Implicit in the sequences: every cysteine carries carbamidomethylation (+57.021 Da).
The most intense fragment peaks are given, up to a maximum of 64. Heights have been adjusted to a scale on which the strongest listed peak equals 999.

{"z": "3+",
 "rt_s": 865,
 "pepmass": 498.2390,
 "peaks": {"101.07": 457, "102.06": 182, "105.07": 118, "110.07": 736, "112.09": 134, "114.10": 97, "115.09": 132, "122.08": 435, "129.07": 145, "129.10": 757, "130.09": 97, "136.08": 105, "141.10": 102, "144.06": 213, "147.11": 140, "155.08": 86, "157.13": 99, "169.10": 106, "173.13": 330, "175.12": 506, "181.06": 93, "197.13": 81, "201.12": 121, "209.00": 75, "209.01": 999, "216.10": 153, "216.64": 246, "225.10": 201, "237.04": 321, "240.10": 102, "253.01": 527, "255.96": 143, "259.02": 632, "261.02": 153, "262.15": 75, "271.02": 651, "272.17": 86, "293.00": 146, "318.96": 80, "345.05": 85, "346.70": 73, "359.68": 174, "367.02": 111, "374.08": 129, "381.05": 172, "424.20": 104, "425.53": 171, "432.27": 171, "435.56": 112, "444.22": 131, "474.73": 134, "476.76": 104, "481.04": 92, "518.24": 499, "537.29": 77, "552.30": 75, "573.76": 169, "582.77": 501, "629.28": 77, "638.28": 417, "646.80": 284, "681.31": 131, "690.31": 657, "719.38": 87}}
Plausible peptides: {"LSQESTENGDTRR": "near certain, 99%"}
Mass error: +2.5 ppm | Intensity explained: 36% | Bond coverage: 9 of 12 | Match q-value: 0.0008 | Neutral mass: 1491.695 Da
Annotation:
m/z 175.12: y1+
m/z 432.27: y3+
m/z 216.64: y3++
m/z 359.68: y6++
m/z 424.20: y7++
m/z 474.73: y8++
m/z 518.24: y9++
m/z 582.77: y10++
m/z 646.80: y11++
m/z 690.31: y12++
m/z 201.12: b2+
m/z 573.76: y10-H2O++
m/z 638.28: y11-NH3++
m/z 681.31: y12-H2O++
m/z 629.28: b6-NH3+
m/z 173.13: a2+
m/z 101.07: imm Q
m/z 102.06: imm E
m/z 112.09: imm R-NH3

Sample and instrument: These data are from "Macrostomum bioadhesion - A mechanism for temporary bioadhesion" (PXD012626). Sampled organism(s): Macrostomum lignano. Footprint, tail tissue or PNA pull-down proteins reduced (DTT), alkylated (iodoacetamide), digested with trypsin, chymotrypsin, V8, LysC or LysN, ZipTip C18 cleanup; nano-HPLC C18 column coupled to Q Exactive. Sample details: strain: DV1. The protease used was trypsin. Mass spectrometer: Q Exactive. Fragmentation method: HCD.